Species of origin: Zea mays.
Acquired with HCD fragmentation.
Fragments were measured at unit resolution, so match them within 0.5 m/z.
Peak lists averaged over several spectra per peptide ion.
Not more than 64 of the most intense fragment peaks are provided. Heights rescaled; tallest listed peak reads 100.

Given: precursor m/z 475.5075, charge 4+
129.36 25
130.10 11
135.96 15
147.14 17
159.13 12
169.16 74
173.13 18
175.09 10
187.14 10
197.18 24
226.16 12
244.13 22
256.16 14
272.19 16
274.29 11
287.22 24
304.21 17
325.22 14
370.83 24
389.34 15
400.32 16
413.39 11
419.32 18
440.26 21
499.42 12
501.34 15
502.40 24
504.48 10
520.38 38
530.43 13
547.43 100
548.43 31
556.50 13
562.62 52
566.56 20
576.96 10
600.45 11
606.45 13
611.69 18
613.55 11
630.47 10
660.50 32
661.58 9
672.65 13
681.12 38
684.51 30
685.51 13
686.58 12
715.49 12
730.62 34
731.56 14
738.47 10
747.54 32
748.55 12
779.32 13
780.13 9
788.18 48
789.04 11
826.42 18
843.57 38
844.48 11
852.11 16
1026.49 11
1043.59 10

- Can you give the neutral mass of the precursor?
  Mass (neutral) 1898.001 Da, computed as (m/z − 1.00728) × 4.

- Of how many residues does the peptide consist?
  16 residues in total.

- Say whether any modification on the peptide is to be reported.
  No, none to report.

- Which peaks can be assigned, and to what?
  * 147.14 = y1 +K
* 244.13 = y2 +P
* 400.32 = y3 +R
* 547.43 = y4 +F
* 274.29 = y4++
* 660.50 = y5 +I
* 747.54 = y6 +S
* 566.56 = y9++ +RDI
* 681.12 = y11++ +ND
* 730.62 = y12++ +V
* 788.18 = y13++ +D
* 852.11 = y14++ +Q
* 197.18 = b2 +PV
* 325.22 = b3 +Q
* 440.26 = b4 +D
* 520.38 = b9++
* 576.96 = b10++ +I
* 130.10 = y1-NH3
* 169.16 = a2
* 548.43 = y4 isotope
* 661.58 = y5 isotope
* 748.55 = y6 isotope

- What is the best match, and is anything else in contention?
  - PVQDVNDRDISIFRPK - firm, 99%

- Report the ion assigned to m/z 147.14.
  It is y1 at m/z 147.14: the last residue (K), charge 1+.

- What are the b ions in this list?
  b2, b3, b4, b9 and b10.

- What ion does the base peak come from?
  Identity of m/z 547.43: y4 - the last 4 residues (FRPK), charge 1+.

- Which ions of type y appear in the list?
  y1, y2, y3, y4, y5, y6, y9, y11, y12, y13 and y14.